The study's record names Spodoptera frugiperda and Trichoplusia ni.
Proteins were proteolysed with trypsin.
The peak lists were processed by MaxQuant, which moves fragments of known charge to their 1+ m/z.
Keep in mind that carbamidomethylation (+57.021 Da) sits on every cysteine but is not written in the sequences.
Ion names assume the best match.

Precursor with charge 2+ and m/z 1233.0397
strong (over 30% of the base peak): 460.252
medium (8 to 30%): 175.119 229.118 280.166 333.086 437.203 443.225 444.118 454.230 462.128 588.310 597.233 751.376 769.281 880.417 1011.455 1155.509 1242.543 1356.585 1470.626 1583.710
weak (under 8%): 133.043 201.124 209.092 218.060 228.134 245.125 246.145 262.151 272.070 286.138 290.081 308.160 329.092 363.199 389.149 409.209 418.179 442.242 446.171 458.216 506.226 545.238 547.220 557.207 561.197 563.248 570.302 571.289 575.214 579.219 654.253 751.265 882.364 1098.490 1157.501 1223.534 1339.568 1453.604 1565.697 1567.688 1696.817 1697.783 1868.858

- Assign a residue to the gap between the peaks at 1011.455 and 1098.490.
  Gap of 87.035 observed, consistent with residue mass 87.032 for serine (S).

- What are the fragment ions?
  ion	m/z
y1+ +R	175.119
y2+ +S	262.151
y3+ +T	363.199
y4+ +P	460.252
y5+ +Q	588.310
y6+ +Y	751.376
y7+ +E	880.417
y8+ +M	1011.455
y9+ +S	1098.490
y10+ +G	1155.509
y11+ +S	1242.543
y12+ +N	1356.585
y13+ +N	1470.626
y14+ +L	1583.710
y17+ +GDI	1868.858
b2+ +(-17.03)-QP	209.092
b3+ +V	308.160
b4+ +E	437.203
b5+ +C	597.233
b6+ +G	654.253
b7+ +D	769.281
b8+ +I	882.364
b11+ +LNN	1223.534
y2-NH3+	245.125
y4-H2O+	442.242
y4-NH3+	443.225
y5-H2O+	570.302
y5-NH3+	571.289
y12-NH3+	1339.568
y13-NH3+	1453.604
y14-H2O+	1565.697
b5-H2O+	579.219
b7-H2O+	751.265
a3+	280.166
a4+	409.209
int(VE-CO)	201.124
int(CG)	218.060
int(LN)	228.134
int(VE)	229.118
int(EC-H2O)	272.070
int(GDI)	286.138
int(EC)	290.081
int(CGD)	333.086
int(VEC)	389.149
int(VECG)	446.171
int(ECGD)	462.128
C(cam) immonium	133.043

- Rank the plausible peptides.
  {"(-17.03)-QPVECGDILNNSGSMEYQPTSR": 0.99}